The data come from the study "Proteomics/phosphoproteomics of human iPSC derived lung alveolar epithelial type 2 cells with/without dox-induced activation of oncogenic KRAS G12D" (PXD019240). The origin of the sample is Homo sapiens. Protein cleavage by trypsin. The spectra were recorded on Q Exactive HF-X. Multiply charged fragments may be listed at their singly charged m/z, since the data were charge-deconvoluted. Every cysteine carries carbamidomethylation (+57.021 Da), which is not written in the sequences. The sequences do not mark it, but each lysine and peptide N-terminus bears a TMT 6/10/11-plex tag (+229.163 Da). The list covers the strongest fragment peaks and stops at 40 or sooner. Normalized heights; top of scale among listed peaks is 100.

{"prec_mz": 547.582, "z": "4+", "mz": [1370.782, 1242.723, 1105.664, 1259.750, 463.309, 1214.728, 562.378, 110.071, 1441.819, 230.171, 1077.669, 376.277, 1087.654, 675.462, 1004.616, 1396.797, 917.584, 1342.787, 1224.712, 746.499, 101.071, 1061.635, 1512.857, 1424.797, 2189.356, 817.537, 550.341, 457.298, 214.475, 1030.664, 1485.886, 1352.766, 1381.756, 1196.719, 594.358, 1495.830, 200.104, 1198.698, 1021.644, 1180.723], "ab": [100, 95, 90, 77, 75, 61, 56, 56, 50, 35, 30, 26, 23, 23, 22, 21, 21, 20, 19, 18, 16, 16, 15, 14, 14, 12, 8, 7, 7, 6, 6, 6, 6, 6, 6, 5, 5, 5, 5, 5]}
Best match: SSGVKSTHQAAIVSK
How sure: confident, 99%
Alternative assignments: none
Modified residues: only the fixed ones; Backbone bonds with an ion: 10 of 14; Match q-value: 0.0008; Species: Homo sapiens; Measured neutral mass: 2186.299 Da; Order taken from the database: S1-K5
Peak annotations: [(101.071, "imm Q"), (110.071, "imm H"), (200.104, "internal QA"), (230.171, "tag ion"), (376.277, "y1"), (463.309, "y2"), (562.378, "y3"), (675.462, "y4"), (746.499, "y5"), (817.537, "y6"), (917.584, "b5"), (1004.616, "b6"), (1077.669, "a7"), (1087.654, "b7-H2O"), (1105.664, "b7"), (1214.728, "a8"), (1224.712, "b8-H2O"), (1242.723, "b8"), (1342.787, "a9"), (1352.766, "b9-H2O"), (1370.782, "b9"), (1424.797, "b10-NH3"), (1441.819, "b10"), (1495.830, "b11-NH3"), (1512.857, "b11")]